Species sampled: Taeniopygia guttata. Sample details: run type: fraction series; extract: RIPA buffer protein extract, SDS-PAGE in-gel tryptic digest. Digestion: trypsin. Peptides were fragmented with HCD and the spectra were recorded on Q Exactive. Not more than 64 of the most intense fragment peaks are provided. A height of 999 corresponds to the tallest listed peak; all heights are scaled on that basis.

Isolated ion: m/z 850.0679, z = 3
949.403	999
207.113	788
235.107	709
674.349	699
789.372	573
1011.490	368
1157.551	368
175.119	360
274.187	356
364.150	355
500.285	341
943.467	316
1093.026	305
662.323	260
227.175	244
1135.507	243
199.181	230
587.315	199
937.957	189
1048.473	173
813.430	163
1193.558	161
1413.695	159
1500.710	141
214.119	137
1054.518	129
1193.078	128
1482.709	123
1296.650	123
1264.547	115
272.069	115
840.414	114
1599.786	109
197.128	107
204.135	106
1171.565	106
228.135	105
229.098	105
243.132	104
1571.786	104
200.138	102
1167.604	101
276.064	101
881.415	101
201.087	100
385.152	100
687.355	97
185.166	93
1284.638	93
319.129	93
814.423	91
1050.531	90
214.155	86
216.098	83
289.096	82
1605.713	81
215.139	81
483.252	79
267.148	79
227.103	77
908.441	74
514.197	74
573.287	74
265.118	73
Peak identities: y1 at 175.119, internal AE at 201.087, a2 at 207.113, internal LE-CO at 215.139, internal PE at 227.103, internal PM at 229.098, b2 at 235.107, internal LE at 243.132, y2 at 274.187, internal C[+57.0215]D at 276.064, b3 at 364.150, y4-NH3 at 483.252, y4 at 500.285, y5 at 587.315, y6 at 674.349, y7 at 789.372, y15++ at 881.415, y16++ at 937.957, b7 at 943.467, y8 at 949.403, y17++ at 1011.490, y9 at 1048.473, y18++ at 1093.026, y10 at 1135.507, y19++ at 1157.551, b9 at 1171.565, y20++ at 1193.078, y11 at 1264.547, b10 at 1284.638, b11 at 1413.695, b12-H2O at 1482.709, b12 at 1500.710, a13 at 1571.786, b13 at 1599.786, y14 at 1605.713
Possible peptides:
1) YAEYFLRPMLESVC[+57.0215]DSSPEVR (99%)
Modified residues: carbamidomethylation on C14; Calculated monoisotopic mass: 2547.1774 Da; Mass error: +1.8 ppm; Bond coverage: 18 of 20; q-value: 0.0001; From protein: Importin-5 (IPO5, A0A674GMR7); Residues: 900-920; Neutral mass: 2547.182 Da